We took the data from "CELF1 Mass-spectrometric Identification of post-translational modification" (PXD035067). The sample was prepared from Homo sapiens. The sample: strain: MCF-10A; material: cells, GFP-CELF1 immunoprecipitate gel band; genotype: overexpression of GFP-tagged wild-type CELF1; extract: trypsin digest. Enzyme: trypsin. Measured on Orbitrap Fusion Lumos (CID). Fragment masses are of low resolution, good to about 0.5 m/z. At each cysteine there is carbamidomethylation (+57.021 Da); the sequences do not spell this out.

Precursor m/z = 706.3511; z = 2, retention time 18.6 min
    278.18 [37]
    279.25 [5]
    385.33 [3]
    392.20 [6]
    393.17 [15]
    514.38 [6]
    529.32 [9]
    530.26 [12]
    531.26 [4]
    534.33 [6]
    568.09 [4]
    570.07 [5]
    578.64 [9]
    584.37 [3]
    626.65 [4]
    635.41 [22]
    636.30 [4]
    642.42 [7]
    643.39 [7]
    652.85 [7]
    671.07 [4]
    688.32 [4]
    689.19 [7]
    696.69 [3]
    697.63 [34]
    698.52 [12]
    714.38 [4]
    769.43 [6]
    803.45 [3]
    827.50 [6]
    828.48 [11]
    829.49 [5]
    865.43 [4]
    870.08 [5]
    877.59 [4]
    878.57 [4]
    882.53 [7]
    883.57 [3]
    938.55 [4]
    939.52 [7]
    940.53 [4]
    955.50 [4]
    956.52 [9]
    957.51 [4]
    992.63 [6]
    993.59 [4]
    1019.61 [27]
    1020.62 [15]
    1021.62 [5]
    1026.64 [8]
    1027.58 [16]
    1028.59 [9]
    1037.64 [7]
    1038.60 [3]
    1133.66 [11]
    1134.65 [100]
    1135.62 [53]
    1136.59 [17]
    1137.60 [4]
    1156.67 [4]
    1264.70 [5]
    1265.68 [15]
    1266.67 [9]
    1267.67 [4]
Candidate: AALEAQNALHN[Deamidated]MK, firm
Molecular formula: C59H98N18O20S
Calculated monoisotopic mass: 1410.6925 Da
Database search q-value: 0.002
Species: Homo sapiens
Precursor neutral mass: 1410.688 Da
Residues the ladder does not order: none
Fragment ions:
    278.18 [37] [y(2)]
    279.25 [5] [n/a]
    385.33 [3] [b(4)]
    392.20 [6] [n/a]
    393.17 [15] [y(3)]
    514.38 [6] [y(9)++]
    529.32 [9] [n/a]
    530.26 [12] [y(4)]
    531.26 [4] [y(4) isotope]
    534.33 [6] [n/a]
    568.09 [4] [n/a]
    570.07 [5] [n/a]
    578.64 [9] [n/a]
    584.37 [3] [b(6)]
    626.65 [4] [n/a]
    635.41 [22] [y(11)++]
    636.30 [4] [n/a]
    642.42 [7] [n/a]
    643.39 [7] [y(5)]
    652.85 [7] [n/a]
    671.07 [4] [y(12)++]
    688.32 [4] [n/a]
    689.19 [7] [n/a]
    696.69 [3] [n/a]
    697.63 [34] [p-H2O++]
    698.52 [12] [n/a]
    714.38 [4] [y(6)]
    769.43 [6] [b(8)]
    803.45 [3] [n/a]
    827.50 [6] [n/a]
    828.48 [11] [y(7)]
    829.49 [5] [y(7) isotope]
    865.43 [4] [b(9)-NH3]
    870.08 [5] [n/a]
    877.59 [4] [n/a]
    878.57 [4] [n/a]
    882.53 [7] [b(9)]
    883.57 [3] [b(9) isotope]
    938.55 [4] [y(8)-H2O]
    939.52 [7] [y(8)-NH3]
    940.53 [4] [y(8)-NH3 isotope]
    955.50 [4] [n/a]
    956.52 [9] [y(8)]
    957.51 [4] [y(8) isotope]
    992.63 [6] [n/a]
    993.59 [4] [n/a]
    1019.61 [27] [b(10)]
    1020.62 [15] [b(10) isotope]
    1021.62 [5] [n/a]
    1026.64 [8] [n/a]
    1027.58 [16] [y(9)]
    1028.59 [9] [y(9) isotope]
    1037.64 [7] [n/a]
    1038.60 [3] [n/a]
    1133.66 [11] [n/a]
    1134.65 [100] [b(11)]
    1135.62 [53] [b(11) isotope]
    1136.59 [17] [n/a]
    1137.60 [4] [n/a]
    1156.67 [4] [y(10)]
    1264.70 [5] [n/a]
    1265.68 [15] [b(12)]
    1266.67 [9] [b(12) isotope]
    1267.67 [4] [n/a]